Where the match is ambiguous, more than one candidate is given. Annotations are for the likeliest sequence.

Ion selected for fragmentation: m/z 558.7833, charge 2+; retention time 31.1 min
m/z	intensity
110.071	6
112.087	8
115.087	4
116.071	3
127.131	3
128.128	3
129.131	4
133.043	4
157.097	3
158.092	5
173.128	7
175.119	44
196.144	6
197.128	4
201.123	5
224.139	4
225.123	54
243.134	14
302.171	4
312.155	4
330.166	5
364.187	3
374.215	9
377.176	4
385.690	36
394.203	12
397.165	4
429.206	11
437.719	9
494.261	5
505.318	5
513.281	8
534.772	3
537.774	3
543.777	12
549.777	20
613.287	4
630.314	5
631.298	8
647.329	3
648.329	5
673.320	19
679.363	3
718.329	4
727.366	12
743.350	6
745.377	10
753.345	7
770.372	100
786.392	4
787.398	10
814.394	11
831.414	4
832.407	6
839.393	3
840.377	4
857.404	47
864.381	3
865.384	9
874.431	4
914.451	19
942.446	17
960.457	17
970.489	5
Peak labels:
mz,ion
770.37,y6-NH3
225.12,b2-H2O
857.40,y7-NH3
175.12,y1
385.69,y6-NH3(2+)
549.78,parent-H2O(2+)
673.32,y5-NH3
914.45,a8
942.45,b8
243.13,b2
394.20,y6(2+)
429.21,y7-NH3(2+)
814.39,b7
787.40,y6
374.22,y3
437.72,y7(2+)
112.09,imm R-NH3
173.13,int LS-CO
743.35,b6
494.26,y8(2+)
201.12,int LS
330.17,b3
158.09,y1-NH3
970.49,y8-NH3
786.39,a7
312.16,b3-H2O
133.04,imm C(cam)
613.29,int PC[+57.0215]RAQ
874.43,y7
302.17,a3
Suggested sequence: [+42.0106]-SLSPC[+57.0215]RAQR
Confidence: firm
Modifications: acetylation on the N-terminus and carbamidomethylation on C5
Matched intensity: 73%
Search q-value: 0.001
From protein: Keratin 78 (Krt78, E9Q0F0)
Taxon: Mus musculus
Neutral mass: 1115.552 Da
Residues whose order the peaks leave open: P4-R6

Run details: Species in the dataset: Acyrthosiphon pisum and Mus musculus. Conditions of this sample: material: tissue membrane protein fraction (pooled TMT mix of six tissues); tmt channels: kidney, heart, brain, liver, brown adipose tissue, white adipose tissue (2 replicates each), tissue mixture; extract: SDC-ACE enriched de-palmitoylated peptides; method: TMTpro labelling, high pH RP fractionation, Orbitrap Exploris 480, HCD; fraction: high pH fraction 02. The sample was digested using trypsin. Fragmentation technique: HCD.